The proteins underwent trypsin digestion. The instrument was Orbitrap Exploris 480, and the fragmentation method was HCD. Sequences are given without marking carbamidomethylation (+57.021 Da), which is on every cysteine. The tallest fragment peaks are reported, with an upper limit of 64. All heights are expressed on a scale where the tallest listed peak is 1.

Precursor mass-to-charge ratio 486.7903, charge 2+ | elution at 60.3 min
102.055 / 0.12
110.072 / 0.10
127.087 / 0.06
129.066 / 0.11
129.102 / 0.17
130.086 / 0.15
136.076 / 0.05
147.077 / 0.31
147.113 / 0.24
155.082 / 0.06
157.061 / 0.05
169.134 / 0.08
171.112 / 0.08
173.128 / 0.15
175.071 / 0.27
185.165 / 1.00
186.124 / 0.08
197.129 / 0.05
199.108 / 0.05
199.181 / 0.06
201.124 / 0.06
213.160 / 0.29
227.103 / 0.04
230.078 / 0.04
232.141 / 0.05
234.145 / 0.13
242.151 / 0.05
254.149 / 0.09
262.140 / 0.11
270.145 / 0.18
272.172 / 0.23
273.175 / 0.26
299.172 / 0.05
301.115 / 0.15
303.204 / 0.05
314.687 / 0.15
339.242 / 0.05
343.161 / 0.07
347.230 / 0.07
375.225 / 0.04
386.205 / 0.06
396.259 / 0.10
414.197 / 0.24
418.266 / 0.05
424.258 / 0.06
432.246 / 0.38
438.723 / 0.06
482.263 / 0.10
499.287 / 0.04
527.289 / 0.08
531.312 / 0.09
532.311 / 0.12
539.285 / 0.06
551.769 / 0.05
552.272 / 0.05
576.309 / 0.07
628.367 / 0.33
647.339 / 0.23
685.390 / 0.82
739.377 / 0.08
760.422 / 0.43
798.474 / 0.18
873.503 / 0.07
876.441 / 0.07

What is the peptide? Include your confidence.
* VLIDNAISK [very strong]

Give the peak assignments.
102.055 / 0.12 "?"
110.072 / 0.10 "?"
127.087 / 0.06 "?"
129.066 / 0.11 "?"
129.102 / 0.17 "y1-18"
130.086 / 0.15 "y1-17"
136.076 / 0.05 "?"
147.077 / 0.31 "?"
147.113 / 0.24 "y1"
155.082 / 0.06 "?"
157.061 / 0.05 "?"
169.134 / 0.08 "?"
171.112 / 0.08 "?"
173.128 / 0.15 "?"
175.071 / 0.27 "?"
185.165 / 1.00 "a2"
186.124 / 0.08 "?"
197.129 / 0.05 "?"
199.108 / 0.05 "?"
199.181 / 0.06 "?"
201.124 / 0.06 "y4-17(2+)"
213.160 / 0.29 "b2"
227.103 / 0.04 "?"
230.078 / 0.04 "?"
232.141 / 0.05 "?"
234.145 / 0.13 "y2"
242.151 / 0.05 "?"
254.149 / 0.09 "?"
262.140 / 0.11 "?"
270.145 / 0.18 "?"
272.172 / 0.23 "?"
273.175 / 0.26 "?"
299.172 / 0.05 "internal-NAI"
301.115 / 0.15 "internal-DNA"
303.204 / 0.05 "?"
314.687 / 0.15 "?"
339.242 / 0.05 "?"
343.161 / 0.07 "internal-IDN"
347.230 / 0.07 "y3"
375.225 / 0.04 "?"
386.205 / 0.06 "internal-NAIS"
396.259 / 0.10 "?"
414.197 / 0.24 "internal-IDNA"
418.266 / 0.05 "y4"
424.258 / 0.06 "?"
432.246 / 0.38 "?"
438.723 / 0.06 "?"
482.263 / 0.10 "?"
499.287 / 0.04 "?"
527.289 / 0.08 "?"
531.312 / 0.09 "?"
532.311 / 0.12 "y5"
539.285 / 0.06 "?"
551.769 / 0.05 "?"
552.272 / 0.05 "?"
576.309 / 0.07 "?"
628.367 / 0.33 "?"
647.339 / 0.23 "y6"
685.390 / 0.82 "?"
739.377 / 0.08 "?"
760.422 / 0.43 "y7"
798.474 / 0.18 "?"
873.503 / 0.07 "y8"
876.441 / 0.07 "?"

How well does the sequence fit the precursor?
The calculated value is m/z 486.7898, and the resulting error is +0.9 ppm.

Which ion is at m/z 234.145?
What appears at m/z 234.145 is y2, namely the last 2 residues (SK), charge 1+.

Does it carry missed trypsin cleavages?
Count: 0.